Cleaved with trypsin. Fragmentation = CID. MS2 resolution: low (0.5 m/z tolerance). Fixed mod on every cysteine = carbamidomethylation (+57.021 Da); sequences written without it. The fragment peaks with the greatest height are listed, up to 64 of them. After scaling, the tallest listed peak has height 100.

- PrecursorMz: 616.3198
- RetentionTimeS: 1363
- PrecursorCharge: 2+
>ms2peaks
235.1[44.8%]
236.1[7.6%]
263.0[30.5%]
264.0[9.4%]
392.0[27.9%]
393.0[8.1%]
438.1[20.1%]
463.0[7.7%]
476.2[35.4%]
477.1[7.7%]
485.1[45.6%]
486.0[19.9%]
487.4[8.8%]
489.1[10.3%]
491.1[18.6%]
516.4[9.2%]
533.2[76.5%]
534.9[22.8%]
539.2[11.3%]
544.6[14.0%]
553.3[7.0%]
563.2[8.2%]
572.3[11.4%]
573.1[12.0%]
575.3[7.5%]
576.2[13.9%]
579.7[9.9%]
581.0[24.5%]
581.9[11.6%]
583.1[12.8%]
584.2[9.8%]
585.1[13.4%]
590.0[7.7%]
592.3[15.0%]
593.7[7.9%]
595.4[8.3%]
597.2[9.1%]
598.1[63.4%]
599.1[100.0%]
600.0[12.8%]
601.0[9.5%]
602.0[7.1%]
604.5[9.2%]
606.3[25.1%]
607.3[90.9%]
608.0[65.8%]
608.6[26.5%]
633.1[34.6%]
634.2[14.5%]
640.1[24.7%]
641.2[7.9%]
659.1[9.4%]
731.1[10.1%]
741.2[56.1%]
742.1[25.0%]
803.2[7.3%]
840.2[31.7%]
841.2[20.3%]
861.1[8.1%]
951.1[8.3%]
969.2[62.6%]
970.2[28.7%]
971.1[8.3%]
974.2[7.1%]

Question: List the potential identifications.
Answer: YVEVTTTGPHK, 0.99

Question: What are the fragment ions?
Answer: 235.1 -> a2 | 263.0 -> b2 | 392.0 -> b3 | 393.0 -> b3 13C | 438.1 -> y4 | 463.0 -> a4 | 485.1 -> y9++ | 491.1 -> b4 | 539.2 -> y5 | 592.3 -> b5 | 607.3 -> precursor-H2O++ | 640.1 -> y6 | 641.2 -> y6 13C | 741.2 -> y7 | 742.1 -> y7 13C | 840.2 -> y8 | 841.2 -> y8 13C | 969.2 -> y9 | 970.2 -> y9 13C

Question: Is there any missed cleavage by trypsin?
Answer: None were missed.

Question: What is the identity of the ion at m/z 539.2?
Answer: The signal at m/z 539.2 corresponds to y5, namely the last 5 residues (TGPHK), charge 1+.

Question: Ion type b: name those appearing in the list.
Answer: b2, b3, b4 and b5.